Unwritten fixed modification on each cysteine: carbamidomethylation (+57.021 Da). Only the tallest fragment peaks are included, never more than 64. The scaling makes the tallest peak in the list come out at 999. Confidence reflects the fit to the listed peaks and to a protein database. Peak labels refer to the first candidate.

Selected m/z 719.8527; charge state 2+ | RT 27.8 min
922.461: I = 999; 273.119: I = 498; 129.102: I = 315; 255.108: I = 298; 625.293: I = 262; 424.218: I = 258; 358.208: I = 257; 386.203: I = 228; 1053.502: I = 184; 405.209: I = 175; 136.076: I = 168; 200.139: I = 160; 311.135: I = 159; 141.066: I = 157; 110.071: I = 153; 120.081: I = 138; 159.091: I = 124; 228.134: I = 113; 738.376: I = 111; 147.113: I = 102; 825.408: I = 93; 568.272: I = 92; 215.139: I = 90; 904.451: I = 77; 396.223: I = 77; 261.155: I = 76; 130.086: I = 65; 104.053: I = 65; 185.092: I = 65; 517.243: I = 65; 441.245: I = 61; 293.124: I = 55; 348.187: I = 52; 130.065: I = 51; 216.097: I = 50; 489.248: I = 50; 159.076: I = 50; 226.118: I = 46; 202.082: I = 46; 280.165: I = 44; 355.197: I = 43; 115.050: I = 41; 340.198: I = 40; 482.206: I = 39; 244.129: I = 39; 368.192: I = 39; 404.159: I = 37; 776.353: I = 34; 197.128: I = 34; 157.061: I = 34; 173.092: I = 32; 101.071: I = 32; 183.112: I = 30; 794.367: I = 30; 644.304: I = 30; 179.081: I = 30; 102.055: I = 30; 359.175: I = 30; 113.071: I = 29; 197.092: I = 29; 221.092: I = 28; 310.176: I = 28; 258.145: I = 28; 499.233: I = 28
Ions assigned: y1 +K 147.11, y2 +N 261.16, y3 +S 348.19, y4 +G 405.21, y5 +Y 568.27, y6 +G 625.29, y7 +I 738.38, y8 +S 825.41, y9 +P 922.46, y10 +M 1053.50, b2 +GT 159.08, b3 +N 273.12, b4 +L 386.20, b5 +M 517.24, y1-H2O 129.10, y1-NH3 130.09, y2-NH3 244.13, y9-H2O 904.45, b2-H2O 141.07, b3-H2O 255.11, b4-H2O 368.19, b5-H2O 499.23, a4 358.21, a5 489.25, int PS 185.09, int NL-CO 200.14, int SN 202.08, int TN 216.10, int GY 221.09, int NL 228.13, int SIG 258.15, int PSIG 355.20, int NLM 359.18, immonium M 104.05, immonium Y 136.08
Top hit: GTNLMPSIGYGSNK 0.99
Elemental formula: C61H99N17O21S; Theoretical neutral mass: 1437.6922 Da; Share of listed intensity explained: 74%; Cleavages seen: 12 of 13; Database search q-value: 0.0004; From protein: 60S ribosomal protein L32 (PF3D7_0903900, Q8I3B0); Protein positions: 48-61; Protein's organism: Plasmodium falciparum; Neutral mass: 1437.691 Da; Stretches of unproven order: G1-T2

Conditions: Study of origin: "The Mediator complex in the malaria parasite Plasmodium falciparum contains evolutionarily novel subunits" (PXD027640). In terms of species, the sample is from Plasmodium falciparum 3D7. Recorded for this sample: strain: 3D7; genotype: PfMed31 HA-tagged; treatment: bait: PfMed31-HA. Digest: trypsin. The instrument used was Q Exactive.